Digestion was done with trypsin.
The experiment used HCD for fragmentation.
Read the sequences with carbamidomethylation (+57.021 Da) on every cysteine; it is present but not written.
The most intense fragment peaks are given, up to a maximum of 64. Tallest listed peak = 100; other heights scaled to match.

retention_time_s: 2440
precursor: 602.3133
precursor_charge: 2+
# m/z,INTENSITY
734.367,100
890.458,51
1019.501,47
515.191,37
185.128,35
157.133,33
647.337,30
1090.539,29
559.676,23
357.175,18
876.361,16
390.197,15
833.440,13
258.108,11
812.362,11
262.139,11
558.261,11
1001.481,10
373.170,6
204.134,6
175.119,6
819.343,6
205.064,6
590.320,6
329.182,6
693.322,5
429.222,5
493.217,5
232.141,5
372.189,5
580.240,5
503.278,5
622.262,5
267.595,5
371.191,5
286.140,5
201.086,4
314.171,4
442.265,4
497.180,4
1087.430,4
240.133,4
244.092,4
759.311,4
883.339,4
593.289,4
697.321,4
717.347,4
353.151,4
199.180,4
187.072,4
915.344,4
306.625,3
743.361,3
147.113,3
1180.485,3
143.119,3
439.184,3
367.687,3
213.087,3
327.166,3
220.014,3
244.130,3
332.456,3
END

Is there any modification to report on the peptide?
Yes. To report: deamidation on Q3.

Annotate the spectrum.
y1 +K at 147.113; y2 +D at 262.139; y3 +Q at 390.197; y4 +I at 503.278; y5 +S at 590.320; y6 +G at 647.337; y7 +S at 734.367; y7(2+) at 367.687; y8 +V at 833.440; y9 +G at 890.458; y10 +Q[Deamidated] at 1019.501; y11 +A at 1090.539; b2 +IA at 185.128; b3 +Q[Deamidated] at 314.171; b4 +G at 371.191; y2-18 at 244.130; y3-18 at 372.189; y3-17 at 373.170; y7-17 at 717.347; y10-18 at 1001.481; a2 at 157.133; int Q[Deamidated]G at 187.072; int AQ[Deamidated] at 201.086; int QD at 244.092; int AQ[Deamidated]G at 258.108; int Q[Deamidated]GV at 286.140; int SIQ at 329.182; int IQD at 357.175

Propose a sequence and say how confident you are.
IAQ[Deamidated]GVSGSIQDK
Estimated confidence: 0.99

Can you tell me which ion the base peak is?
What appears at m/z 734.367 is y7, namely the last 7 residues (SGSIQDK), charge 1+.

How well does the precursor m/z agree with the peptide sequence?
Calculated m/z: 602.3144; error: -1.9 ppm.

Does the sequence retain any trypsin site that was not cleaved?
None present.

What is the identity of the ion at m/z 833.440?
Assignment for m/z 833.440: y8, i.e. the last 8 residues (VSGSIQDK), charge 1+.